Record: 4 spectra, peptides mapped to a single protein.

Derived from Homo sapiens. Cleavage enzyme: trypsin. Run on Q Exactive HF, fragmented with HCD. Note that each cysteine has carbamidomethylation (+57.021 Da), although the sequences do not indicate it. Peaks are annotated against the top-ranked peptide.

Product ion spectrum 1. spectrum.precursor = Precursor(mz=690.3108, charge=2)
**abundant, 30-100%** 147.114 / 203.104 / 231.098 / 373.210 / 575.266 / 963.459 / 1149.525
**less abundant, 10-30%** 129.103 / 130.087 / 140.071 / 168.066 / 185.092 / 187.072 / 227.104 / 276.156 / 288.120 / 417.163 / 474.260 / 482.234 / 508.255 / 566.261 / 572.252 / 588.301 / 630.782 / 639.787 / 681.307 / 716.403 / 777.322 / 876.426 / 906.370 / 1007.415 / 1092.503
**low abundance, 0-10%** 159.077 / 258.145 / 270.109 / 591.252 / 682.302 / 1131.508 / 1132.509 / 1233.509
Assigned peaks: 129.10 = y1-18, 130.09 = y1-17, 147.11 = y1, 159.08 = EG-28 internal, 187.07 = EG internal, 203.10 = a2, 227.10 = PE internal, 231.10 = b2, 258.15 = y2-18, 270.11 = b3-18, 276.16 = y2, 288.12 = b3, 373.21 = y3, 417.16 = b4, 474.26 = y4, 482.23 = y8^2, 566.26 = y10-18^2, 575.27 = y10^2, 588.30 = y5, 630.78 = y11-18^2, 639.79 = y11^2, 681.31 = prec-18^2, 716.40 = y6, 876.43 = y7, 906.37 = b8, 963.46 = y8, 1007.42 = b9, 1092.50 = y9, 1131.51 = y10-18, 1132.51 = y10-17, 1149.53 = y10, 1233.51 = b11
Suggested sequence: TEGESCKNTPEK, firm, 99%

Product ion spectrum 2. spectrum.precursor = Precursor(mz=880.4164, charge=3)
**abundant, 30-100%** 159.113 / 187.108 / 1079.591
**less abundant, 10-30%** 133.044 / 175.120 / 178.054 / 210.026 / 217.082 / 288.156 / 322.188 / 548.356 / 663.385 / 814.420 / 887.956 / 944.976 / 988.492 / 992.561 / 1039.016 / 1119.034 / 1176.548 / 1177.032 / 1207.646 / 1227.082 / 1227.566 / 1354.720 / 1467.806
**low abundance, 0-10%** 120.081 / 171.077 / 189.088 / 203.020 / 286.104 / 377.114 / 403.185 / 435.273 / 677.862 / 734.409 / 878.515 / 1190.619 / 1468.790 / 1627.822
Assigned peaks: 120.08 = F immonium, 133.04 = C(cam) immonium, 159.11 = a2, 171.08 = TS-18 internal, 175.12 = y1, 187.11 = b2, 189.09 = TS internal, 217.08 = TD internal, 288.16 = b3, 322.19 = y2, 377.11 = TDC internal, 403.19 = b4, 435.27 = y3, 548.36 = y4, 663.39 = y5, 677.86 = y11^2, 734.41 = y12^2, 814.42 = y13^2, 878.52 = y7, 887.96 = y14^2, 944.98 = y15^2, 988.49 = y16^2, 992.56 = y8, 1039.02 = y17^2, 1079.59 = y9, 1119.03 = y18^2, 1176.55 = y19^2, 1190.62 = y10-17, 1207.65 = y10, 1227.08 = y20^2, 1354.72 = y11, 1467.81 = y12, 1627.82 = y13
Suggested sequence: SVTDCTSNFCLFQSNSKDLLFR, firm, 99%

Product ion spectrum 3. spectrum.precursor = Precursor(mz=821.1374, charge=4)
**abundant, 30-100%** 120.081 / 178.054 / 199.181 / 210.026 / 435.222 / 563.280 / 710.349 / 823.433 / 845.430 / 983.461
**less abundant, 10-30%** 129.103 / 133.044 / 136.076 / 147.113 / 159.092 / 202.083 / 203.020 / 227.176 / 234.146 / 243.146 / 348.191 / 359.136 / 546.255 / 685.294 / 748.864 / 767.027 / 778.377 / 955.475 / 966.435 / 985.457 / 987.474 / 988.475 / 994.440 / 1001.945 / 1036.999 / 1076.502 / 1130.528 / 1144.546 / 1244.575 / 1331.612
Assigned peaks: 120.08 = F immonium, 129.10 = y1-18, 133.04 = C(cam) immonium, 147.11 = y1, 199.18 = a2, 202.08 = SN internal, 227.18 = b2, 234.15 = y2, 243.15 = NK internal, 348.19 = y3, 435.22 = y4, 546.26 = y5-17, 563.28 = y5, 710.35 = y6, 767.03 = b20^3, 823.43 = y7, 845.43 = b15^2, 955.48 = b8, 966.44 = y8-17, 983.46 = y8, 1076.50 = b19^2, 1130.53 = y9, 1244.58 = y10, 1331.61 = y11
Suggested sequence: ILNKQQDDFGKSVTDCTSNFCLFQSNSK, firm, 99%

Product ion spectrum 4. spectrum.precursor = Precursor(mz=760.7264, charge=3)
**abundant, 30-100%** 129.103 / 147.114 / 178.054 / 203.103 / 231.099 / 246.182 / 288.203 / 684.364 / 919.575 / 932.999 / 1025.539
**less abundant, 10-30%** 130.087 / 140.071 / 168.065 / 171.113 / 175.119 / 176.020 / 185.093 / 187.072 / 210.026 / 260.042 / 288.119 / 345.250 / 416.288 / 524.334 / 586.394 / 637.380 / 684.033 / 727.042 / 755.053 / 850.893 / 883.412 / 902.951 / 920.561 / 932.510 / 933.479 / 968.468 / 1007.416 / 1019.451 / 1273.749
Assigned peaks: 129.10 = y1-18, 130.09 = y1-17, 147.11 = y1, 171.11 = AV internal, 187.07 = EG internal, 203.10 = a2, 231.10 = b2, 246.18 = y2, 288.12 = b3, 345.25 = y3, 416.29 = y4, 524.33 = y10^2, 586.39 = y6, 637.38 = y12^2, 684.03 = y19^3, 684.36 = y19^3 M+1, 727.04 = y20^3, 755.05 = prec-17^3, 883.41 = b16^2, 919.58 = y9, 932.51 = y17^2, 968.47 = b18^2, 1007.42 = b9, 1025.54 = y19^2, 1273.75 = y12
Suggested sequence: TEGESCKNTPEKGYLAVAVVK, firm, 99%

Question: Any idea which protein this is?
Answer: Serotransferrin (TF, Q29443, Bos taurus).

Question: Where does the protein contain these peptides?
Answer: TEGESCKNTPEK (436-447), TEGESCKNTPEKGYLAVAVVK (436-456), ILNKQQDDFGKSVTDCTSNFCLFQSNSK (626-653), SVTDCTSNFCLFQSNSKDLLFR (637-658).

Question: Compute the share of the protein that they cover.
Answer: The covered part amounts to 54 of 704 residues (8%).